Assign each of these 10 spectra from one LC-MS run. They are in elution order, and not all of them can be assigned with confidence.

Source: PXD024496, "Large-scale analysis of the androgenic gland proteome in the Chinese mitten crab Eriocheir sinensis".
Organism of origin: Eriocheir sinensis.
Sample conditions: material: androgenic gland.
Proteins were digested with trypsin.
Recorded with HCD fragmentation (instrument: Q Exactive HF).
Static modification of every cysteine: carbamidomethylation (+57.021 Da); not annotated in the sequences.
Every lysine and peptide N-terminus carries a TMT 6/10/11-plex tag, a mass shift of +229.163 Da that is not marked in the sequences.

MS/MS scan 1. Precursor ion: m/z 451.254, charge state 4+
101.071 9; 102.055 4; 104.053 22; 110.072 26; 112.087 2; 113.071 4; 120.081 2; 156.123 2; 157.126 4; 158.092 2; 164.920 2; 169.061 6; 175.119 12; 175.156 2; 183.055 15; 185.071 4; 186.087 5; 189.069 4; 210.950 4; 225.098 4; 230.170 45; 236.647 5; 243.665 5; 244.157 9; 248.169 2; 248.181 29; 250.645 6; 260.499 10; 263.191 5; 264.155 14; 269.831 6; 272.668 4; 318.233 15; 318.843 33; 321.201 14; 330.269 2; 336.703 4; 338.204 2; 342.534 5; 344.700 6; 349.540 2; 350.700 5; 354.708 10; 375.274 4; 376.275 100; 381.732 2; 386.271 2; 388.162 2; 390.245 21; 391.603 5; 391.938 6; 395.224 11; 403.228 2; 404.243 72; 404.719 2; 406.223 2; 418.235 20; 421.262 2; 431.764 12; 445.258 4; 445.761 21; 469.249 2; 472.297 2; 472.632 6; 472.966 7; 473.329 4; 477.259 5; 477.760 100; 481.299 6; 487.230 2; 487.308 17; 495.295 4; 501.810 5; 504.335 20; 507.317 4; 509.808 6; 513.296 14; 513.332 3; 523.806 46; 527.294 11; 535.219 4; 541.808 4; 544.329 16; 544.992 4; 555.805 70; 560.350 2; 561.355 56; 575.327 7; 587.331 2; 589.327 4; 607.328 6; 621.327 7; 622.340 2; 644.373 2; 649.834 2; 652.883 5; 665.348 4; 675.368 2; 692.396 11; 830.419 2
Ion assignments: Q immonium at 101.071, M immonium at 104.053, H immonium at 110.072, R-NH3 immonium at 112.087, QG-CO internal at 158.092, QG internal at 186.087, GM internal at 189.069, whole tag at 230.170, y2-NH3^2+ at 244.157, b5^3+ at 269.831, y3-NH3^2+ at 272.668, b6^3+ at 318.843, b4^2+ at 354.708, y1 at 376.275, b1 at 386.271, b5^2+ at 404.243, b6-NH3^2+ at 469.249, b6^2+ at 477.760, y2-NH3 at 487.308, y2 at 504.335, b7^2+ at 527.294, y3-NH3 at 544.329, b8^2+ at 555.805, y3 at 561.355, b9^2+ at 621.327, b10^2+ at 649.834, y4-NH3 at 675.368, y4 at 692.396
Candidates:
1) RHQGVM[+15.9949]VGMGQK (prob. 99%)
Formula: C70[13C]8H134N22[15N]2O20S2

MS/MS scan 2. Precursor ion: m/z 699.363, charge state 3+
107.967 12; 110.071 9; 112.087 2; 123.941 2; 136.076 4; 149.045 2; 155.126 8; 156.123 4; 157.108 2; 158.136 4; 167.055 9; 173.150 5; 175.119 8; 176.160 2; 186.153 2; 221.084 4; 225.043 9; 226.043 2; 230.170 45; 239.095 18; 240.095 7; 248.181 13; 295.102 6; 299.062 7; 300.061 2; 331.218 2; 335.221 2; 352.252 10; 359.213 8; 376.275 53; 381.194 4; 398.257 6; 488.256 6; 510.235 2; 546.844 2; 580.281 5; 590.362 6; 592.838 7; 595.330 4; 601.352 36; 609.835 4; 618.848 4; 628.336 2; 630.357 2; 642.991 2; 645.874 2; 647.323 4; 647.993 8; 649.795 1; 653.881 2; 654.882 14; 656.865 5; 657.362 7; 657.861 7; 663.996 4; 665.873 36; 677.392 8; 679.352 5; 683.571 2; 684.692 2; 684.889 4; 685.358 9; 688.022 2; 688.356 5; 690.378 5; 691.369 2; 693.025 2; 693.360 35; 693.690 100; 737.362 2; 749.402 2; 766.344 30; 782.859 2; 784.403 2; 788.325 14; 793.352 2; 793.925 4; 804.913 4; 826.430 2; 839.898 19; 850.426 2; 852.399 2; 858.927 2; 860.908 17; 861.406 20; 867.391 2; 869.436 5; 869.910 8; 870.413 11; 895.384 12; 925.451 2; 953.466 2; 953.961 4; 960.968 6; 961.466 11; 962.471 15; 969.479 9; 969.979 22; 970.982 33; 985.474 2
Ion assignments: H immonium at 110.071, R-NH3 immonium at 112.087, Y immonium at 136.076, whole tag at 230.170, a1 at 331.218, y3^2+ at 335.221, b1 at 359.213, y1 at 376.275, b2 at 488.256, y8^2+ at 546.844, y9^2+ at 590.362, y10-H2O^2+ at 656.865, y10-NH3^2+ at 657.362, y10-NH3^2+ isotope at 657.861, y10^2+ at 665.873, precursor-H2O^3+ at 693.360, precursor-NH3^3+ at 693.690, b4 at 766.344, b12^2+ at 782.859, y12^2+ at 804.913, b13-NH3^2+ at 852.399, b13^2+ at 860.908, b13^2+ isotope at 861.406, y13^2+ at 869.436
Candidates:
1) EEYDESGPGIVHRK and a sodium ion in place of a proton (+21.982 Da), position not fixed by the fragments (prob. 90%)
Protein: Skeletal muscle actin 1 (ActSK1, A0A0B5J9E4)

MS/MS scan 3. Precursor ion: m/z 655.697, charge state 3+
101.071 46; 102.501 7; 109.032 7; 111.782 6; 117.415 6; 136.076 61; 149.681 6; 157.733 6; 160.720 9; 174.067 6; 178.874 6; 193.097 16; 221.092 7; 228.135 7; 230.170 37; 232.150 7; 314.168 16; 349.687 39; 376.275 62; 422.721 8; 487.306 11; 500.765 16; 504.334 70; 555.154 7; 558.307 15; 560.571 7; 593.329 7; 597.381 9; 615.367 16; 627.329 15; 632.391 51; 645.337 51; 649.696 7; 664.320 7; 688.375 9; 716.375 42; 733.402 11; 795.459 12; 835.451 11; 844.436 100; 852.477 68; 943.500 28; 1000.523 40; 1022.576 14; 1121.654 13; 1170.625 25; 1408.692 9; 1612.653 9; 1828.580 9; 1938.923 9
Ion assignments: Q immonium at 101.071, Y immonium at 136.076, GY-CO internal at 193.097, GY internal at 221.092, QV internal at 228.135, whole tag at 230.170, y1 at 376.275, y2-NH3 at 487.306, y2 at 504.334, b3 at 558.307, y3-NH3 at 615.367, b4-H2O at 627.329, y3 at 632.391, b4 at 645.337, precursor-H2O^3+ at 649.696, b5 at 716.375, y4 at 795.459, y5-NH3 at 835.451, b6 at 844.436, y5 at 852.477, b7 at 943.500, b8 at 1000.523, y7 at 1022.576, y8 at 1121.654, b10 at 1170.625
Candidates:
1) VN[+0.9840]NSAQVGLGYQQK (prob. 50%)
2) VNN[+0.9840]SAQVGLGYQQK (prob. 45%)
Protein: Voltage-dependent anion-selective channel (D9IG67)

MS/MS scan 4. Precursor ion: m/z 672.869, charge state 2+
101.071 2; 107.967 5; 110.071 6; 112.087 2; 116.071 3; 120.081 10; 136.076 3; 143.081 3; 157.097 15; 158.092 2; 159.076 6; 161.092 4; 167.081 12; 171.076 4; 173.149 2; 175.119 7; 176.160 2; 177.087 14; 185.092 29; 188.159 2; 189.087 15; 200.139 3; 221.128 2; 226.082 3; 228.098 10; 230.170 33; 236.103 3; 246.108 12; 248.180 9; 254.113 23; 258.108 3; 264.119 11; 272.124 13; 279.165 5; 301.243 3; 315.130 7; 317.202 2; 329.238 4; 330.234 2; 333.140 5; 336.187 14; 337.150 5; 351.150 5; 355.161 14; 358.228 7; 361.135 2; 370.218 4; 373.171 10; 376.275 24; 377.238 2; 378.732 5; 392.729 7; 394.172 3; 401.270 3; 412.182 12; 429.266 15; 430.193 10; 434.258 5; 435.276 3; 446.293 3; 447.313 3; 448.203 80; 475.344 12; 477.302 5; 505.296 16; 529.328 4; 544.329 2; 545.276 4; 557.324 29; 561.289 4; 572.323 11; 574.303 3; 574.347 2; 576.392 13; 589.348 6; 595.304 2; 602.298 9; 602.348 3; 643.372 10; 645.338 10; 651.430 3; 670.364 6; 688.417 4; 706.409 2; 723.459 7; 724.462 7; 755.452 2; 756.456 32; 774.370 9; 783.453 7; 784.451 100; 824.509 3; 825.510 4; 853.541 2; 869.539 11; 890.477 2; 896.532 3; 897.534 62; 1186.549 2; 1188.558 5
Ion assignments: Q immonium at 101.071, y2-H2O at 159.076, y2 at 177.087, whole tag at 230.170, y3-H2O at 246.108, PSS-H2O internal at 254.113, y3 at 264.119, PSS internal at 272.124, a2 at 330.234, y4-H2O at 333.140, y4 at 351.150, b2 at 358.228, PSST internal at 373.171, a3 at 401.270, b3 at 429.266, y5-H2O at 430.193, y5 at 448.203, a4 at 529.328, b4 at 557.324, y6 at 561.289, a6 at 756.456, b6 at 784.451, a7 at 869.539, b7 at 897.534
Candidates:
1) GAAQNIIPSSTG (prob. 99%)
Formula: C54[13C]4H98N15[15N]O20 | Protein: Glyceraldehyde-3-phosphate dehydrogenase (D7RF64)

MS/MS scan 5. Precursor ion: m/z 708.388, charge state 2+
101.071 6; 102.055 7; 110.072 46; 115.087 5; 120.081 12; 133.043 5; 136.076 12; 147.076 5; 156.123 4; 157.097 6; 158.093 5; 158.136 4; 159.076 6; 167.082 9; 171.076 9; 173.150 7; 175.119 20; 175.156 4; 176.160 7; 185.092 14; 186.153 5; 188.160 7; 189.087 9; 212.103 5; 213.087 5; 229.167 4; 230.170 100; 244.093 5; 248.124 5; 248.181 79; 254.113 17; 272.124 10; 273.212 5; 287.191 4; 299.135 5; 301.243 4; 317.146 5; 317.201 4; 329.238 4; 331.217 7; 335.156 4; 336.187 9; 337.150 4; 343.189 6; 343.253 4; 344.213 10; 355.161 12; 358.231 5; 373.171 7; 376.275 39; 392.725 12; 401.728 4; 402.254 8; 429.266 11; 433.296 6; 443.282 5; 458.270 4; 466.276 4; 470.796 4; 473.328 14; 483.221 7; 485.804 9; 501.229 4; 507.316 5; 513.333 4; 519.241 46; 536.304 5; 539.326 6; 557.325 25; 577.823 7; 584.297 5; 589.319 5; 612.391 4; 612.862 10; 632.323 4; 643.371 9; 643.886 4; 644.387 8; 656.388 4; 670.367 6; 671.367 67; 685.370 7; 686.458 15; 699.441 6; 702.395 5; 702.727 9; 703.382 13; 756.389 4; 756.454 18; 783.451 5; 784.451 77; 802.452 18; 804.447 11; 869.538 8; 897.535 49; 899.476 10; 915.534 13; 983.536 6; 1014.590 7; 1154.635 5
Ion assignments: Q immonium at 101.071, y2 at 147.076, whole tag at 230.170, y3 at 248.124, PSS-H2O internal at 254.113, PSS internal at 272.124, b1 at 287.191, y4-H2O at 317.146, y4 at 335.156, b2 at 358.231, PSST internal at 373.171, b3 at 429.266, y6-H2O at 501.229, y6 at 519.241, b4 at 557.325, y7 at 632.323, a5 at 643.371, b5 at 671.367, a6 at 756.454, b6 at 784.451, a7 at 869.538, b7 at 897.535
Candidates:
1) GAAQNIIPSSTGA (prob. 99%)
Formula: C57[13C]4H103N16[15N]O21 | Protein: Glyceraldehyde-3-phosphate dehydrogenase (D7RF64)

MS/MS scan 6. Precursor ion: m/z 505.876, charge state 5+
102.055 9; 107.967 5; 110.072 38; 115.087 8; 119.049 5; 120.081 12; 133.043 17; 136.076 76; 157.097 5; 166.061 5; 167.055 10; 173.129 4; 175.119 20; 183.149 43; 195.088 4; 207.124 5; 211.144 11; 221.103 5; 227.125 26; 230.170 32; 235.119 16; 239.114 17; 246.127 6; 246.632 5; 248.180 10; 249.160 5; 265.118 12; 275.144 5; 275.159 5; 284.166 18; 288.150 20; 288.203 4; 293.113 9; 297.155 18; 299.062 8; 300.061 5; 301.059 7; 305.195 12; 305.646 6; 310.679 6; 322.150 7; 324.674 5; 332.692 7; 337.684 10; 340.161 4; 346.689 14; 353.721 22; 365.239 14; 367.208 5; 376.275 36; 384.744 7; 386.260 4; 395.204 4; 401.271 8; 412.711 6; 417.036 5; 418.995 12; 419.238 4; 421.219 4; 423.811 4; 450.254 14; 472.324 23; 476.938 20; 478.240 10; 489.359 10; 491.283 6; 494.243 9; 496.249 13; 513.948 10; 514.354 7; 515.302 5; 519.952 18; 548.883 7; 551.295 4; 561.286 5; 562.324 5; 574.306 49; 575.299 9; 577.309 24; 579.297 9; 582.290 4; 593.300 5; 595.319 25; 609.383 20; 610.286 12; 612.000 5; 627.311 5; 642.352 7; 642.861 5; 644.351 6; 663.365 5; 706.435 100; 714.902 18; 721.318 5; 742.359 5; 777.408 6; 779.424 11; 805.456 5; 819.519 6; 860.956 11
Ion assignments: E immonium at 102.055, H immonium at 110.072, C(cam) immonium at 133.043, Y immonium at 136.076, y1 at 175.119, whole tag at 230.170, y2 at 288.203, y5^2+ at 305.195, THT-H2O internal at 322.150, THT internal at 340.161, y6^2+ at 353.721, b2 at 386.260, LPHA internal at 419.238, y4 at 472.324, y5 at 609.383, y6 at 706.435, y7 at 819.519
Candidates:
1) GVTHTVPIYEGYCLPHAILR (prob. 75%)
2) another sequence or form (prob. 25%)

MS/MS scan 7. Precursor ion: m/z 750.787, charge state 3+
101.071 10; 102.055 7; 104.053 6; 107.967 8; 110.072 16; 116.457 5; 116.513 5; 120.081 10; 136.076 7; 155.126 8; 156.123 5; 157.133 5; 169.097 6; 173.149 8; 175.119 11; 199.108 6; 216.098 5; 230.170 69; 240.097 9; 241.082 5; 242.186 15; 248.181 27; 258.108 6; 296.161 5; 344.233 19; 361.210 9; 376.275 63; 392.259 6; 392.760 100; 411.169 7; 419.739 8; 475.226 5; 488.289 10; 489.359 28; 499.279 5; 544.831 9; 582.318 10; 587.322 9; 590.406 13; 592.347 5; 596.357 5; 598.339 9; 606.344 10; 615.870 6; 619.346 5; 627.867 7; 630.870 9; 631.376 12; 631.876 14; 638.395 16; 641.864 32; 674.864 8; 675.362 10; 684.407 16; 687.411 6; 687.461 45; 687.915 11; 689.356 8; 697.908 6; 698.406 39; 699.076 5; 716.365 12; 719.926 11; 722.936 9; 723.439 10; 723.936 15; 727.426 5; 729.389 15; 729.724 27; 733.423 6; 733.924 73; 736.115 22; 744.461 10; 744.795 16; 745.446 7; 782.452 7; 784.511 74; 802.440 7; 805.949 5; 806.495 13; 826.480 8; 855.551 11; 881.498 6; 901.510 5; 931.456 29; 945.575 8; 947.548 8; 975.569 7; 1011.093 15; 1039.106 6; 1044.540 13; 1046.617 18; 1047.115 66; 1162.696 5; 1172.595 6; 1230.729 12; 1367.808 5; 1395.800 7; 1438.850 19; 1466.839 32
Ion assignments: no assignments
Candidates: no peptide assigned

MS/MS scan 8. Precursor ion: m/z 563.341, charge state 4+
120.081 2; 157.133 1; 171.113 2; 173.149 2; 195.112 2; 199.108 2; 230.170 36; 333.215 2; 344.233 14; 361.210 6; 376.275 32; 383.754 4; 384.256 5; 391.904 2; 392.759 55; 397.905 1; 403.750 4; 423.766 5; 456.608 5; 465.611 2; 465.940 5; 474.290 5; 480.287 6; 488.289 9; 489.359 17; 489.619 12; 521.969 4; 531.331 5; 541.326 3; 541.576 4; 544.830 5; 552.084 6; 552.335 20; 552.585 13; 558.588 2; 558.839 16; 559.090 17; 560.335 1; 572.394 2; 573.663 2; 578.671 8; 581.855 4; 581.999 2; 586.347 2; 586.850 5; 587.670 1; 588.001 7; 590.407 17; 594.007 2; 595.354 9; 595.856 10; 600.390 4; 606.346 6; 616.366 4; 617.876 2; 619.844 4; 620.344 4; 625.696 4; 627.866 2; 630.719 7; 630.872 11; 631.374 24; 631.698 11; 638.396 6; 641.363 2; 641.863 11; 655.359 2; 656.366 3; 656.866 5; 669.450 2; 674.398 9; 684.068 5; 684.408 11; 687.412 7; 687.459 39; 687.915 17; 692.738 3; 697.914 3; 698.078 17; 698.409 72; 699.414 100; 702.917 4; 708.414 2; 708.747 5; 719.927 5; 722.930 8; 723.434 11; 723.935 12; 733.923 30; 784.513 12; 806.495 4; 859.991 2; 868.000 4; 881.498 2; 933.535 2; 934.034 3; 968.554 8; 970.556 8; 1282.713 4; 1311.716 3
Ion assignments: no assignments
Candidates: unassigned

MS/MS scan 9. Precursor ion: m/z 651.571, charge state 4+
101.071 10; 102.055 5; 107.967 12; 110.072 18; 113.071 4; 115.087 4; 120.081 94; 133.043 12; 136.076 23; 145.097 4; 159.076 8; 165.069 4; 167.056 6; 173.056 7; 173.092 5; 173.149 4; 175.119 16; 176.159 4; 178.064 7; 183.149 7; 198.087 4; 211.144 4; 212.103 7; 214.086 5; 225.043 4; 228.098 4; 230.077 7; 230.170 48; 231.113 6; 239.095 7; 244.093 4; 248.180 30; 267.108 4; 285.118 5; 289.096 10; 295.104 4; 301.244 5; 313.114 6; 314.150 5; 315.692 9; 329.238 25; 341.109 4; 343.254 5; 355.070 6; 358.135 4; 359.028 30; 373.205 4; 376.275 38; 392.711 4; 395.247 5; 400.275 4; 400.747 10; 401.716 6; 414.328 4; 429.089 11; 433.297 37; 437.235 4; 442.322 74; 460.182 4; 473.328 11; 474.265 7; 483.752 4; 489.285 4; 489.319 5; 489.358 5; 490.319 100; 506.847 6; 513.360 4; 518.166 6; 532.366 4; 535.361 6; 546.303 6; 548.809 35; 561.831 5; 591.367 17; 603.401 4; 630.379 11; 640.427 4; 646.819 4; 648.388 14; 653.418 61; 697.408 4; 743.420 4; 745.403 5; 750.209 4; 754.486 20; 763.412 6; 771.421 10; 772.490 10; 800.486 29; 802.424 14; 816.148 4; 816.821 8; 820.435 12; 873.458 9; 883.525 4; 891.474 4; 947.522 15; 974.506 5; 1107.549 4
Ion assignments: Q immonium at 101.071, F immonium at 120.081, C(cam) immonium at 133.043, TA-CO internal at 145.097, GT internal at 159.076, GD internal at 173.056, TA internal at 173.092, IP-CO internal at 183.149, IP internal at 211.144, PN internal at 212.103, GGD internal at 230.077, whole tag at 230.170, AGN[+0.9840] internal at 244.093, CQ internal at 289.096, a1 at 301.244, y5-H2O^2+ at 315.692, b1 at 329.238, QGGD internal at 358.135, y6-H2O^2+ at 373.205, y1 at 376.275, y7-H2O^2+ at 401.716, a2 at 414.328, y2 at 433.297, y8-H2O^2+ at 437.235, b2 at 442.322, y3 at 490.319, y4 at 591.367, y5-H2O at 630.379, y5 at 648.388, b4 at 653.418, y6-H2O at 745.403, y6 at 763.412, a5 at 772.490, b5 at 800.486, y7-H2O at 802.424, y7 at 820.435, y8-H2O at 873.458, b6-CH4SO at 883.525, y8 at 891.474, b6 at 947.522, y9-H2O at 974.506, b7 at 1107.549
Candidates:
1) VIPNFM[+15.9949]CQGGDFTAGN[+0.9840]GTGGK (prob. 99%)
Formula: C106[13C]8H177N27[15N]2O36S2 | Protein: Peptidyl-prolyl cis-trans isomerase (F5ANJ0)

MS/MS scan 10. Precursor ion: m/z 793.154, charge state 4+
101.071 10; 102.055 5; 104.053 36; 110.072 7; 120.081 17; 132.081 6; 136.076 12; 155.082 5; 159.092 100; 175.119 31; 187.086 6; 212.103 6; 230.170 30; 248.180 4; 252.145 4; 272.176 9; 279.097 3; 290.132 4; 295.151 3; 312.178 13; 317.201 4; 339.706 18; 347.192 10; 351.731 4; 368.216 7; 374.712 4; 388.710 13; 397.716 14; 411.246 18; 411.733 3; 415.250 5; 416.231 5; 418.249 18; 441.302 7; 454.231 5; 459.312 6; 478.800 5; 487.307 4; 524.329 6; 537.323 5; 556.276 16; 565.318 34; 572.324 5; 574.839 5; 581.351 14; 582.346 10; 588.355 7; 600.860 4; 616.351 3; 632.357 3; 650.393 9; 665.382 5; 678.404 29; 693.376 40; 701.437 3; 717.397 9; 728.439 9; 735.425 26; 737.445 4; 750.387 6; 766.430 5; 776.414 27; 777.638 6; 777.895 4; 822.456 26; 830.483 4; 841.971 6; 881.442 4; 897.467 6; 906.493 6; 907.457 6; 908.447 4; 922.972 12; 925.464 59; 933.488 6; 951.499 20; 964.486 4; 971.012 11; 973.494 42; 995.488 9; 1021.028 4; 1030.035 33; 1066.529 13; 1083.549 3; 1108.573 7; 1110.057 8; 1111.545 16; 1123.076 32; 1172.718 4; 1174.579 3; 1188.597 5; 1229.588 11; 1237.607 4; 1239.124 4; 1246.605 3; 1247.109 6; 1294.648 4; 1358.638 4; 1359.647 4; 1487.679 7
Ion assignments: Q immonium at 101.071, E immonium at 102.055, M immonium at 104.053, H immonium at 110.072, F immonium at 120.081, Y immonium at 136.076, GP internal at 155.082, W immonium at 159.092, y1 at 175.119, GPG internal at 212.103, whole tag at 230.170, YD internal at 279.097, y2-NH3 at 295.151, y2 at 312.178, b1 at 317.201, y6^2+ at 339.706, y7^2+ at 368.216, y3 at 411.246, y8^2+ at 411.733, b2 at 418.249, TK-H2O internal at 441.302, TK internal at 459.312, KE internal at 487.307, y4 at 524.329, a3 at 537.323, b3 at 565.318, y5 at 581.351, TKE internal at 588.355, KEE internal at 616.351, a4 at 665.382, y6 at 678.404, b4 at 693.376, ITKE internal at 701.437, TKEE internal at 717.397, y7 at 735.425, b5-H2O at 776.414, y8 at 822.456, b10^2+ at 841.971, a6 at 897.467, b11^2+ at 906.493, b6-H2O at 907.457, y14^2+ at 922.972, b6 at 925.464, y9-H2O at 933.488, y9 at 951.499, y15-H2O^2+ at 964.486, b12^2+ at 971.012, y15^2+ at 973.494, y16-H2O^2+ at 1021.028, y16^2+ at 1030.035, y10 at 1066.529, a7 at 1083.549, b14^2+ at 1110.057, b7 at 1111.545, y17^2+ at 1123.076, b15^2+ at 1174.579, y18^2+ at 1188.597, y11 at 1229.588, b17-H2O^2+ at 1237.607, y19^2+ at 1239.124, b17^2+ at 1246.605, b17^2+ isotope at 1247.109, y12 at 1358.638, y12 isotope at 1359.647, y13 at 1487.679
Candidates:
1) STFQTMWITKEEYDESGPGIVHR (prob. 99%)
Formula: C136[13C]8H219N33[15N]2O43S | Protein: Skeletal muscle actin 1 (ActSK1, A0A0B5J9E4)